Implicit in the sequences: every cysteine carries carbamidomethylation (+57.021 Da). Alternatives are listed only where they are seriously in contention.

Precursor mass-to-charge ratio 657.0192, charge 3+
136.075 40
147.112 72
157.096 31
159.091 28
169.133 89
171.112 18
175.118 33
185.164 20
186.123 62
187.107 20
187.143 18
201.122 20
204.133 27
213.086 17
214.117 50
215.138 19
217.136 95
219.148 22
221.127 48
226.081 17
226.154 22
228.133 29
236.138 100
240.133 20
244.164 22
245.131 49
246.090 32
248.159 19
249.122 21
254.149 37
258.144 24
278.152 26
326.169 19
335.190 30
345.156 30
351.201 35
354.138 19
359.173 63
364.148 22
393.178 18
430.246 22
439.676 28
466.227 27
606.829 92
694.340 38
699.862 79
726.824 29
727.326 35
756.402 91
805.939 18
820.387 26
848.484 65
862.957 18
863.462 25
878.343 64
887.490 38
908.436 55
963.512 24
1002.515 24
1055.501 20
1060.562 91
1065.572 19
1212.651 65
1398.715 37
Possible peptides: {"IMNVIGEPIDERGPISTK": "very strong"}
Monoisotopic mass: 1968.0350 Da
Error: +0.4 ppm
Matched intensity: 36%
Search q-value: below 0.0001
Marked peaks:
136.075 40 n/a
147.112 72 y1
157.096 31 n/a
159.091 28 n/a
169.133 89 n/a
171.112 18 n/a
175.118 33 n/a
185.164 20 n/a
186.123 62 n/a
187.107 20 n/a
187.143 18 n/a
201.122 20 n/a
204.133 27 n/a
213.086 17 n/a
214.117 50 n/a
215.138 19 n/a
217.136 95 a2
219.148 22 n/a
221.127 48 n/a
226.081 17 n/a
226.154 22 n/a
228.133 29 n/a
236.138 100 n/a
240.133 20 n/a
244.164 22 n/a
245.131 49 b2
246.090 32 n/a
248.159 19 y2
249.122 21 n/a
254.149 37 n/a
258.144 24 n/a
278.152 26 n/a
326.169 19 PID internal
335.190 30 y3
345.156 30 MNV internal
351.201 35 n/a
354.138 19 n/a
359.173 63 b3
364.148 22 n/a
393.178 18 n/a
430.246 22 n/a
439.676 28 n/a
466.227 27 n/a
606.829 92 y11++
694.340 38 n/a
699.862 79 y13++
726.824 29 n/a
727.326 35 n/a
756.402 91 y14++
805.939 18 y15++
820.387 26 n/a
848.484 65 n/a
862.957 18 y16++
863.462 25 y16++ iso1
878.343 64 n/a
887.490 38 y8
908.436 55 n/a
963.512 24 n/a
1002.515 24 y9
1055.501 20 n/a
1060.562 91 n/a
1065.572 19 n/a
1212.651 65 y11
1398.715 37 y13

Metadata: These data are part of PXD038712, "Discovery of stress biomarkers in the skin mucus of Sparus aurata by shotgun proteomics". Source species: Sparus aurata. Conditions of this sample: material: skin mucus; treatment: repeated net-handling. The proteins had been digested by trypsin. Acquisition instrument: Q Exactive.